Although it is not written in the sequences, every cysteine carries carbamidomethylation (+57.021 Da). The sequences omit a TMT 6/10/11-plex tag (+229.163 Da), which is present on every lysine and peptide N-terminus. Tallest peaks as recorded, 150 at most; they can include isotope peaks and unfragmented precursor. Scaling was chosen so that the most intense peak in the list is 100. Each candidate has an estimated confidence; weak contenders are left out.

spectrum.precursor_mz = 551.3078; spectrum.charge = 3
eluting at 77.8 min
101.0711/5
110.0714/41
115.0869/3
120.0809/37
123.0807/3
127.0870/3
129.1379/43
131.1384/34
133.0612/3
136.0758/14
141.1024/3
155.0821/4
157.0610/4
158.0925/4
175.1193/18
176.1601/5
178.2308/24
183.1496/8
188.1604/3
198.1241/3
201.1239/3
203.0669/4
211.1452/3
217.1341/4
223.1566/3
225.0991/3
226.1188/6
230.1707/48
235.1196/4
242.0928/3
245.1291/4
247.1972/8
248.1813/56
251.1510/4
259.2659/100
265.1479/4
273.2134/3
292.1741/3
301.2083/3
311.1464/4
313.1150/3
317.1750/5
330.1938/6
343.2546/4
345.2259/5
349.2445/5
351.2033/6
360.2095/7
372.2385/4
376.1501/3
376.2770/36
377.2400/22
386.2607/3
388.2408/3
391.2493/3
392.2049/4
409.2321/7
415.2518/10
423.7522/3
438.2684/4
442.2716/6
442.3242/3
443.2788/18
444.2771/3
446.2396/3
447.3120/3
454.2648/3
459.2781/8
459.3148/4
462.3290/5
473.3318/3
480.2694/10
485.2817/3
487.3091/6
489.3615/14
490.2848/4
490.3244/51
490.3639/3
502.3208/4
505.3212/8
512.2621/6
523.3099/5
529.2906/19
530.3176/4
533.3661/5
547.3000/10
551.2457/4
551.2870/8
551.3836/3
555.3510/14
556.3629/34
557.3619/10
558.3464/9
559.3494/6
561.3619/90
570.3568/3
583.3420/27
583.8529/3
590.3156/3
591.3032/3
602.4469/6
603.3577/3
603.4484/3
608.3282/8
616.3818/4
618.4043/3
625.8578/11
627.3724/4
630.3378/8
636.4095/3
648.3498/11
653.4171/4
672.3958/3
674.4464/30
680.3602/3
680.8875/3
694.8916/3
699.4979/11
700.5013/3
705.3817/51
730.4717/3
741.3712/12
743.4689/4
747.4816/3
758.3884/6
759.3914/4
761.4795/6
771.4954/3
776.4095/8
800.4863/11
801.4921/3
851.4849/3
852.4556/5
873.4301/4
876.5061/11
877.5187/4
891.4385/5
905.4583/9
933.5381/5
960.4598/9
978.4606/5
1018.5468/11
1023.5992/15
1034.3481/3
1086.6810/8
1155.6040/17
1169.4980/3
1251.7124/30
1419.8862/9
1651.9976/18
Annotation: 175.1193: y_1 +R, 345.2259: y_3 +GL, 547.3000: y_4 +W[Oxidation], 648.3498: y_5 +T, 776.4095: y_6 +Q, 891.4385: y_7 +D, 978.4606: y_8 +S, 377.2400: b_1 +F, 490.3244: b_2 +L, 561.3619: b_3 +A, 674.4464: b_4 +L, 761.4795: b_5 +S, 876.5061: b_6 +D, 158.0925: y_1-NH3, 529.2906: y_4-H2O, 630.3378: y_5-H2O, 873.4301: y_7-H2O, 960.4598: y_8-H2O, 743.4689: b_5-H2O, 349.2445: a_1, 462.3290: a_2, 533.3661: a_3, 101.0711: imm(Q), 120.0809: imm(F), 230.1707: whole tag, 129.1379: reporter ion, 131.1384: reporter ion
Candidates: {"FLALSDQTW[Oxidation]GLR": "90%"}
Mods: oxidation on W9; Chemical formula: C73[13C]4H119N18[15N]O21; Matched intensity: 33%; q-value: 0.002; Taxon: Bacillus subtilis

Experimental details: This sample is of Bacillus subtilis PY79 origin. The proteins underwent trypsin digestion. Acquisition instrument: Orbitrap Fusion.